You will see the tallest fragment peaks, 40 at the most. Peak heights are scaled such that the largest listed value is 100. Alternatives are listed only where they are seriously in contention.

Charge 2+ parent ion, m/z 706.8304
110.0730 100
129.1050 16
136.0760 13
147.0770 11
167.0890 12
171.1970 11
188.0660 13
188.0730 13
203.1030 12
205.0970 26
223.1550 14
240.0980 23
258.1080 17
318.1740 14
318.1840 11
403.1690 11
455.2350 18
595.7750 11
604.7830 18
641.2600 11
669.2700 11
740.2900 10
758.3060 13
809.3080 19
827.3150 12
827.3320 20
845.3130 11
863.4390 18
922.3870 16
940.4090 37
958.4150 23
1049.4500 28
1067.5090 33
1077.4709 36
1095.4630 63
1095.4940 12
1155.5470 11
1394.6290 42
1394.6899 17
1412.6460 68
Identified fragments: 205.0970 y1 +W, 318.1840 y2 +L, 455.2350 y3 +H, 863.4390 y7, 1155.5470 y9 +YE, 258.1080 b2 +EQ, 758.3060 b6, 958.4150 b8 +SI, 1095.4940 b9 +H, 604.7830 b10^2 +L, 240.0980 b2-H2O, 403.1690 b3-H2O, 669.2700 b5-H2O, 740.2900 b6-H2O, 827.3320 b7-H2O, 940.4090 b8-H2O, 1077.4709 b9-H2O, 595.7750 b10-H2O^2, 1412.6460 p, 110.0730 imm(H), 136.0760 imm(Y)
Best hit: EQYEHASIHLW
Reliability: 0.99
Runners-up: none in contention
Mods: none; Chemical formula: C65H89N17O19; Calculated monoisotopic mass: 1411.6521 Da; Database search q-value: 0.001; Source protein: Caprin-1 (CAPRIN1, Q14444); Observed mass: 1411.646 Da; Order not fixed by the main ion series: E1-Q2, Y3-E4, H5-A6, S7-I8

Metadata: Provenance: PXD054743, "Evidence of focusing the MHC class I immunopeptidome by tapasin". Species: Homo sapiens. No digest: the peptides were measured without adding a protease. Measurements were performed with TripleTOF 5600 as the instrument.